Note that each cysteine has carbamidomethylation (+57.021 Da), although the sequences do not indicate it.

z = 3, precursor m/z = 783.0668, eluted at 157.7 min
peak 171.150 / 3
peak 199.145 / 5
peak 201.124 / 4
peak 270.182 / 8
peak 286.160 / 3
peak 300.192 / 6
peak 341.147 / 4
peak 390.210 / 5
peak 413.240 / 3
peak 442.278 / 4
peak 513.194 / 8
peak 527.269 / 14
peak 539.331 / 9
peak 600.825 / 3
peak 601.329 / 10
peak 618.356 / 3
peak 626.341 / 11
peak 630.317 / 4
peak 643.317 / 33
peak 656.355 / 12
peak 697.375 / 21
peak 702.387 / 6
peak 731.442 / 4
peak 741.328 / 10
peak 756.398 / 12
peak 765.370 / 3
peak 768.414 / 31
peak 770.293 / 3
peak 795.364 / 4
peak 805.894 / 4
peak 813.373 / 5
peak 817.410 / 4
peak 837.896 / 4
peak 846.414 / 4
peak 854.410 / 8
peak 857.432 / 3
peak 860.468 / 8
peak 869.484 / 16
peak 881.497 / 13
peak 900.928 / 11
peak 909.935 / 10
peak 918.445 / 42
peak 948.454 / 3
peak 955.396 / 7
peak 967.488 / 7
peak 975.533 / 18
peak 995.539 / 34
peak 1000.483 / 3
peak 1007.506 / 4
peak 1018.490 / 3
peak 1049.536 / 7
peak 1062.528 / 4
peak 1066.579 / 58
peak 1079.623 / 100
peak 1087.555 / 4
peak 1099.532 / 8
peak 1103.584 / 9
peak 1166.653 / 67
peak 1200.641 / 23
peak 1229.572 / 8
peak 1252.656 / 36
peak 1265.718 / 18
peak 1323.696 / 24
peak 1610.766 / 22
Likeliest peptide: VVALEPQDGDAWANLAAVHSQR
Confidence in the match: 99%
Formula: C102H159N31O33; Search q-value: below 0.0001; Order not shown by the fragments: L4-E5, P6-Q7, D8-D10, S20-R22
Annotation:
- 390.210: y3+
- 527.269: y4+
- 626.341: y5+
- 697.375: y6+
- 768.414: y7+
- 881.497: y8+
- 995.539: y9+
- 1066.579: y10+
- 1252.656: y11+
- 1323.696: y12+
- 1610.766: y15+
- 805.894: y15++
- 918.445: y17++
- 199.145: b2+
- 270.182: b3+
- 909.935: y17-NH3++
- 171.150: a2+
- 341.147: internal PQD
- 413.240: internal VALE
- 513.194: internal PQDGD
Further peaks fit a co-eluting peptide: SIVVSPILIPENQR (2+), giving b2+ 201.124, b3+ 300.192, y5+ 643.317, y6+ 756.398, y7+ 869.484, y9+ 1079.623, y10+ 1166.653, y11+ 1265.718

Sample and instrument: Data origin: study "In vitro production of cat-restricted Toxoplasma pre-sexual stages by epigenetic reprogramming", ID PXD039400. The study covers Homo sapiens and Toxoplasma gondii RH. Experimental condition: strain: RH AP2XII-1 mAID / AP2XI-2 mAID; material: infected human foreskin fibroblast cells; genotype: AP2XII-1 and AP2XI-2 conditional double knockdown (auxin-inducible degron); treatment: indole-3-acetic acid (AP2 depletion); time: 48 h; medium: DMEM with 10% fetal bovine serum. Enzymatic digestion was performed using trypsin. MS/MS acquired on Q Exactive HF.